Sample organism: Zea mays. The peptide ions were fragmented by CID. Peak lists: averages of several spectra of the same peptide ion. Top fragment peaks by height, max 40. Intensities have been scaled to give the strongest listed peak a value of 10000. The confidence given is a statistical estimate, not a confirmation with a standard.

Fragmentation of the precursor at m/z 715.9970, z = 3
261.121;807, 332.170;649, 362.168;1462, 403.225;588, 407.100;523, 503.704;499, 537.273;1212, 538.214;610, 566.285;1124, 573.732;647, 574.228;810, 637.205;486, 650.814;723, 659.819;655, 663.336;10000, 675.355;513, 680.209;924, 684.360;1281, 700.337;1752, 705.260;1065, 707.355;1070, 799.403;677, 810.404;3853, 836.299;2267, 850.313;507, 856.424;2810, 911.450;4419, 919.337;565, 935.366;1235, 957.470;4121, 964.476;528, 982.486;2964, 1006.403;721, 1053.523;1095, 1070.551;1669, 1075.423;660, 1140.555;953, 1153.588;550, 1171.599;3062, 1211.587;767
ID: GVAAC(+57.02)DMMVASAATFPYVER (99%)
Mods: carbamidomethylation on C5 | Elemental formula: C92H144N24O29S3 | Calculated monoisotopic mass: 2144.9693 Da | Intensity explained: 56% | Backbone bonds with an ion: 11 of 19 | Residues whose order the peaks leave open: G1-M7, V18-R20
Ion assignments:
- y5, 663.336
- y7, 911.450
- y6, 810.404
- y8, 982.486
- b8, 836.299
- b9, 935.366
- y4, 566.285
- y9, 1053.523
- b7, 705.260
- y10, 1140.555
- PY internal, 261.121
- y11, 1211.587
- b10, 1006.403
- b11-H2O, 1075.423
- y5 2+, 332.170
- y3, 403.225
- y8-H2O, 964.476
- C(+57.02)DM internal, 407.100